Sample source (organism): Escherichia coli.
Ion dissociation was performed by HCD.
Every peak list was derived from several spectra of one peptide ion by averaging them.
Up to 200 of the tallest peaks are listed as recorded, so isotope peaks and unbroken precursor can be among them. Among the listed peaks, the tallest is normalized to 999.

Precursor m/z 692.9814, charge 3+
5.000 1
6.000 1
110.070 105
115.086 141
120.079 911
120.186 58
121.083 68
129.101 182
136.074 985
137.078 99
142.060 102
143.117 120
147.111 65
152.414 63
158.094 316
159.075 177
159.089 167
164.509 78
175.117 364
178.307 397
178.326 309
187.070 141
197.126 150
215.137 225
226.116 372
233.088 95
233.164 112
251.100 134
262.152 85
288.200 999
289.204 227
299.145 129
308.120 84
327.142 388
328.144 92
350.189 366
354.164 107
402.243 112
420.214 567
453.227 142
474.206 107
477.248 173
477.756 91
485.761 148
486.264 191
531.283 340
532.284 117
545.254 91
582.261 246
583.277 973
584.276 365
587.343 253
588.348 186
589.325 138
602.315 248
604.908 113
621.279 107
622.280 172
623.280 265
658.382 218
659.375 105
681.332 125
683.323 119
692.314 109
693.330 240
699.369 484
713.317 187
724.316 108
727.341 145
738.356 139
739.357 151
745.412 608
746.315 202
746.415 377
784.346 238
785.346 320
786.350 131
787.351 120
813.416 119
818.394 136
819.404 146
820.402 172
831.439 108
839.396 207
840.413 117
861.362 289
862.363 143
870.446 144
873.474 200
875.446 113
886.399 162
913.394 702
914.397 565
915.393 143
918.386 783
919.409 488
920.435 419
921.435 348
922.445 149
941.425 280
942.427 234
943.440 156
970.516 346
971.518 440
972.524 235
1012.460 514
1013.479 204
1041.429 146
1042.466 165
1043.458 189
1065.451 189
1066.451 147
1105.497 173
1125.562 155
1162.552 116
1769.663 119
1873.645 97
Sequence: DAFLEHAEVFGN(+0.98)YYGTSR, very strong, 99%
Modifications: deamidation on N12 | Cleavages seen: 11 of 17 | Species: Escherichia coli | Order taken from the database: D1-A2, F3-H6, N12-Y13, G15-T16
Peak identities: 110.070 = imm. H; 120.079 = imm. F; 121.083 = imm. F+i; 136.074 = imm. Y; 137.078 = imm. Y+i; 159.075 = a2; 175.117 = y1; 187.070 = b2; 262.152 = y2; 420.214 = y4; 583.277 = y5; 584.276 = y5+i; 713.317 = b6; 784.346 = b7; 861.362 = y7; 862.363 = y7+i; 913.394 = b8; 914.397 = b8+i; 915.393 = b8+2i; 918.386 = y8; 1012.460 = b9; 1013.479 = b9+i; 1065.451 = y9; 1066.451 = y9+i